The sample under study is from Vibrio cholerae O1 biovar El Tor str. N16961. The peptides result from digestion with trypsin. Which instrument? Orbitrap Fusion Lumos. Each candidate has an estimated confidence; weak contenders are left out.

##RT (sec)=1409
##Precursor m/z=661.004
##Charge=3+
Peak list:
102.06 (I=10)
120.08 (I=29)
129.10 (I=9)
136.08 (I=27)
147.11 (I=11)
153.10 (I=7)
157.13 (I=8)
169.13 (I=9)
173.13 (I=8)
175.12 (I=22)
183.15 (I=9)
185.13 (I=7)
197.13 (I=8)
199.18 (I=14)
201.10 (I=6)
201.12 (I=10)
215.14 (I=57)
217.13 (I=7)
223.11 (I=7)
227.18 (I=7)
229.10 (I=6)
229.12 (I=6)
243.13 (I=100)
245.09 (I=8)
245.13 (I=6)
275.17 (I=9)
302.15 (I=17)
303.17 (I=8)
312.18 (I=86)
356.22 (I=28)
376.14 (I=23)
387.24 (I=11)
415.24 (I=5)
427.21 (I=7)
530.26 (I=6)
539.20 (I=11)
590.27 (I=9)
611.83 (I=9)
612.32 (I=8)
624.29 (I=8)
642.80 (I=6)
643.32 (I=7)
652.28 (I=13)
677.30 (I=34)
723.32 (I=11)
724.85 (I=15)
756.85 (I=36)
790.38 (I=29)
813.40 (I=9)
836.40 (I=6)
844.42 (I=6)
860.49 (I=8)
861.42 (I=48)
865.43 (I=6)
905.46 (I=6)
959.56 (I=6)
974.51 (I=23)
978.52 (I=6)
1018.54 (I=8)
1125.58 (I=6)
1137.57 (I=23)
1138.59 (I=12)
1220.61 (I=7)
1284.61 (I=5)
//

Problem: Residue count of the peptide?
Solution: It has 16 residues.

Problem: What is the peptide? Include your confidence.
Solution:
- IEILPMM[Oxidation]YLALSYDHR | 98%

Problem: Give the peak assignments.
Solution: 102.06 immonium E, 136.08 immonium Y, 157.13 int(LA-CO), 173.13 int(LS-CO), 175.12 y1, 185.13 int(LA), 199.18 int(IL-CO), 201.10 int(PM-CO), 201.12 int(LS), 215.14 a2, 227.18 int(IL), 229.10 int(PM), 243.13 b2, 312.18 y2, 356.22 b3, 376.14 int(PMM[Oxidation]), 427.21 y3, 539.20 int(PMM[Oxidation]Y), 590.27 y4, 642.80 y10 2+, 677.30 y5, 723.32 int(PMM[Oxidation]YLA), 724.85 y12-CH4SO 2+, 756.85 y12 2+, 790.38 y6, 813.40 y13 2+, 844.42 b7, 861.42 y7, 974.51 y8, 1137.57 y9, 1220.61 y10-CH4SO, 1284.61 y10

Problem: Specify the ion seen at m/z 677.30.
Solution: The peak at m/z 677.30 comes from y5, that is, the last 5 residues (SYDHR), charge 1+.